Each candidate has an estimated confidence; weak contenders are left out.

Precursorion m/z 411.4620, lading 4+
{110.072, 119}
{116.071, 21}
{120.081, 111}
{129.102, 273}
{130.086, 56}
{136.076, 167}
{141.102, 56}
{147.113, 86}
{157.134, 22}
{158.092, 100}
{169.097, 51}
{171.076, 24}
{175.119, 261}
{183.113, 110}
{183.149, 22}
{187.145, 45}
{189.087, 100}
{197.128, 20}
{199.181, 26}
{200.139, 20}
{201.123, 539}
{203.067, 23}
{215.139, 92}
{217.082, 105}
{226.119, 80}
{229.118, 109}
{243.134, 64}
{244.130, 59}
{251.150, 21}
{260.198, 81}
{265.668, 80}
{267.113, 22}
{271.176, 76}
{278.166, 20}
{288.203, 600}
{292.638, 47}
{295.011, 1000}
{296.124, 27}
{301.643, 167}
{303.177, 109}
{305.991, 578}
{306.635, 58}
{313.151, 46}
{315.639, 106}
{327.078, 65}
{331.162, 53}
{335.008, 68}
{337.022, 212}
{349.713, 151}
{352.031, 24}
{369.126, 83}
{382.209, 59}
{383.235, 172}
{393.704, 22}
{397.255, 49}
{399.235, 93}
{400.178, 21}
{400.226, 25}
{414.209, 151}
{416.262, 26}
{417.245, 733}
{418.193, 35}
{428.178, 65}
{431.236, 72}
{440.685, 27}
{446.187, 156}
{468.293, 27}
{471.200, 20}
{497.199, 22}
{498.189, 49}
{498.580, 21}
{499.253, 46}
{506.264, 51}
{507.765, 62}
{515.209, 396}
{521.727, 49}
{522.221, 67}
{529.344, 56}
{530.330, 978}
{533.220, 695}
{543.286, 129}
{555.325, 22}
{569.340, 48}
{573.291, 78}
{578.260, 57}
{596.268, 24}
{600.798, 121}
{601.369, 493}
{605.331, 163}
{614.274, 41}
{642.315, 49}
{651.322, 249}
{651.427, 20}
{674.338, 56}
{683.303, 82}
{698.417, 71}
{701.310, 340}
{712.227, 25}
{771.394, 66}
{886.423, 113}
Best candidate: LDLTDAKN(+0.98)SDTAHIK (prob. 99%)
Mods: deamidation on N8
Formula: C69H115N19O27
Explained intensity: 17%
Bonds covered: 12 of 14
From protein: AT-rich interactive domain-containing protein 4B (ARID4B, Q4LE39)
Location: 682-696
Protein's organism: Homo sapiens
Measured neutral mass: 1641.819 Da
Residues the ladder does not order: L1-D2, S9-D10
Annotated peaks: imm(H) (110.07) | y1-H2O (129.10) | y1-NH3 (130.09) | y1 (147.11) | a2 (201.12) | b2 (229.12) | y2 (260.20) | y3 (397.26) | y4 (468.29) | y9-NH3^2 (499.25) | y9^2 (507.77) | y10^2 (543.29) | y5 (569.34) | y11^2 (600.80) | y12-H2O^2 (642.32) | y12^2 (651.32) | y7 (771.39) | y8 (886.42)

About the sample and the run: The specimen is from Homo sapiens. Peptides were generated by digestion with trypsin. Fragmentation mode: HCD.